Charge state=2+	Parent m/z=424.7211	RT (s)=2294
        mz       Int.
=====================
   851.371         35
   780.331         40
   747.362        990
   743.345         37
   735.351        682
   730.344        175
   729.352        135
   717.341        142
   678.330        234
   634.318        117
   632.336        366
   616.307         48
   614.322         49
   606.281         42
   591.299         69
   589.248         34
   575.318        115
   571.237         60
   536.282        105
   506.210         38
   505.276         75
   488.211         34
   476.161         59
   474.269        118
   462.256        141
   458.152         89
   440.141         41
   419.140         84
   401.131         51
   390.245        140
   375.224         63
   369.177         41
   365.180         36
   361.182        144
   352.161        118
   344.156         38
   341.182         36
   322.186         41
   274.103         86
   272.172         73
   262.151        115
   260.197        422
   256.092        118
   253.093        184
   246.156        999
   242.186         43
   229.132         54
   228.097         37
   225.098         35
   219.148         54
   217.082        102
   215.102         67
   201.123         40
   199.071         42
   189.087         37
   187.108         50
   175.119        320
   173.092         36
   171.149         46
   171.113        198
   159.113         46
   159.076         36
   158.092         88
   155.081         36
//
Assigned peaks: 171.113 -> b2, 242.186 -> y2-H2O, 256.092 -> GSE-H2O internal, 260.197 -> y2, 274.103 -> GSE internal, 369.177 -> b4-H2O, 375.224 -> y3, 419.140 -> SESD internal, 462.256 -> y4, 571.237 -> b6-H2O, 589.248 -> b6, 591.299 -> y5, 678.330 -> y6, 717.341 -> y7-H2O, 735.351 -> y7
Candidates, best first: {"LGSESDLK": "firm"}
Modifications: none; Mass error: -1.3 ppm; Intensity explained: 29%; Cleavages seen: 6 of 7; Source protein: Pyruvate dehydrogenase complex repressor (pdhR, Q5LNH4); Position in protein: 118-125; Observed mass: 847.428 Da
Probable second peptide in the scan: DHVALVEDSRK, 3+, precursor 423.56. Ions: 253.093 -> b2, 352.161 -> b3, 390.245 -> y3, 505.276 -> y4, 536.282 -> b5, 634.318 -> y5

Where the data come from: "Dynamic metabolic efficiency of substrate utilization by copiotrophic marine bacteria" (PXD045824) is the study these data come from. Organisms in this study: Alteromonas macleodii and Ruegeria pomeroyi DSS-3. Protein extracts, tryptic digest; trap and C18 Reprosil-Gold nanoLC column, 190 min formic acid/acetonitrile gradient; Orbitrap Fusion, orbitrap MS1 at 240000 resolution, data-dependent ion-trap MS/MS, label-free. Recorded for this sample: strain: DSS-3; material: cells; medium: acetate. enzyme=trypsin. Instrument = Orbitrap Fusion.